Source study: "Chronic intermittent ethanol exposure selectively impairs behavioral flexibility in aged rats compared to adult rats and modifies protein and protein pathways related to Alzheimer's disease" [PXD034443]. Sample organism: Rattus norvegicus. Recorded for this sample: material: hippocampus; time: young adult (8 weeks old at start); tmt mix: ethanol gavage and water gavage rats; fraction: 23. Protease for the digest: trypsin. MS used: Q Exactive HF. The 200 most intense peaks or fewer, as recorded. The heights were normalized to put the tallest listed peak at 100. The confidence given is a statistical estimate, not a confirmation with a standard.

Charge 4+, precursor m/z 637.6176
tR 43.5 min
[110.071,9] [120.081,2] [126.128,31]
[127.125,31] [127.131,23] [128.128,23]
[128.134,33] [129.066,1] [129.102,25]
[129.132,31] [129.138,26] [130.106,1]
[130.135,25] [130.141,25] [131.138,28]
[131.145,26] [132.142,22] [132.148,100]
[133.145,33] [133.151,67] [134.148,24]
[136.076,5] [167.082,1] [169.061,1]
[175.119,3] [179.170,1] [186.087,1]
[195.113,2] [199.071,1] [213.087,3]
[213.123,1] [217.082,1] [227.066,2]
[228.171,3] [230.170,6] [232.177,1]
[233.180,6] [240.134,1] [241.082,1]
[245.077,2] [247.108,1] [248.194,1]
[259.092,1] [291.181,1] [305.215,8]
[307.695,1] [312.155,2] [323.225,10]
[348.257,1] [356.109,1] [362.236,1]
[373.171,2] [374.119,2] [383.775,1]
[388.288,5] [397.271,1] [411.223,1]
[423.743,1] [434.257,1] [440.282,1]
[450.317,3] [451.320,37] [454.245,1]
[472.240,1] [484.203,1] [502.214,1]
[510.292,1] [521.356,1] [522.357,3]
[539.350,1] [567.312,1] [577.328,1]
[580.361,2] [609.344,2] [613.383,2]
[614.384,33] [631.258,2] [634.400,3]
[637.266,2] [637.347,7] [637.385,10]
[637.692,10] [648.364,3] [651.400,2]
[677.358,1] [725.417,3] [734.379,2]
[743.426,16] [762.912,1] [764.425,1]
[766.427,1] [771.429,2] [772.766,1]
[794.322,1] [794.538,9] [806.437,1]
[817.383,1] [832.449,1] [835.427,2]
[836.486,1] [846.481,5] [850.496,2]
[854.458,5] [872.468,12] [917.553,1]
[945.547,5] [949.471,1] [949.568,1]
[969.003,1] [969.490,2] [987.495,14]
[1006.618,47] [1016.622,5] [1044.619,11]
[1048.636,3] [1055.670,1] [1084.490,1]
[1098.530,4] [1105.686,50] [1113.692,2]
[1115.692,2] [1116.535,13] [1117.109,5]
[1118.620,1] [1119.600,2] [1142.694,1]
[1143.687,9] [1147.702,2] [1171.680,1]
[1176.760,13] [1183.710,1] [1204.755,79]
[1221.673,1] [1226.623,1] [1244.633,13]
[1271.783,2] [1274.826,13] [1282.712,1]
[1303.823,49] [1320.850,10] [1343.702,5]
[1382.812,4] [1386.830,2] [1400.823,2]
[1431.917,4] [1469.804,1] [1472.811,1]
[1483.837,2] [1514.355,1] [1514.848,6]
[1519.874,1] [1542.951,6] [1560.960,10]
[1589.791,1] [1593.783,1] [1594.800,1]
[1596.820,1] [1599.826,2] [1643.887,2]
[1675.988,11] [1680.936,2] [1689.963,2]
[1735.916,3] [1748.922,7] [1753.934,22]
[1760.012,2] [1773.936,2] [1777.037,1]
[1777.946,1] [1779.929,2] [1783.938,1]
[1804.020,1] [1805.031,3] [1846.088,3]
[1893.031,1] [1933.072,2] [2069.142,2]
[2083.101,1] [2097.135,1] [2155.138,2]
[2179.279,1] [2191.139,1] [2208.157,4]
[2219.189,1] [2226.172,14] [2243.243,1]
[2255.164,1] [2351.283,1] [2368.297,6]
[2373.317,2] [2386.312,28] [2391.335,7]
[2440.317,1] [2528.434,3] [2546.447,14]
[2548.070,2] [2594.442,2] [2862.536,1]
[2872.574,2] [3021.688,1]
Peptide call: GK[TMTpro]PDVVVK[TMTpro]EDEEYK[TMTpro]
Estimated confidence: very likely
Formula: C96[13C]21H190N20[15N]6O35
Precursor error: -0.0 ppm
Explained intensity: 51%
Source protein: Acetyl-CoA acetyltransferase, mitochondrial (Acat1, P17764)
Protein positions: 241-254
Precursor neutral mass: 2546.441 Da
Residues whose order the peaks leave open: G1-K8
Assigned peaks: reporter at 126.128 | reporter at 127.125 | reporter at 127.131 | reporter at 128.128 | reporter at 128.134 | reporter at 129.132 | reporter at 129.138 | reporter at 130.135 | reporter at 130.141 | reporter at 131.138 | reporter at 131.145 | reporter at 132.142 | reporter at 132.148 | reporter at 133.145 | reporter at 133.151 | reporter at 134.148 | imm Y at 136.076 | whole tag at 305.215 | y2^2+ at 307.695 | PDV internal at 312.155 | EDE-H2O internal at 356.109 | EDE internal at 374.119 | PDVV internal at 411.223 | y1 at 451.320 | PDVVV internal at 510.292 | y2 at 614.384 | y3-H2O at 725.417 | y3 at 743.426 | y4-H2O at 854.458 | y4 at 872.468 | y5-H2O at 969.490 | y5 at 987.495 | y6-H2O at 1098.530 | y6 at 1116.535 | b8 at 1431.917 | b9-H2O at 1542.951 | b9 at 1560.960 | b10 at 1675.988 | a11 at 1777.037 | b11 at 1805.031 | a13 at 2069.142 | b13 at 2097.135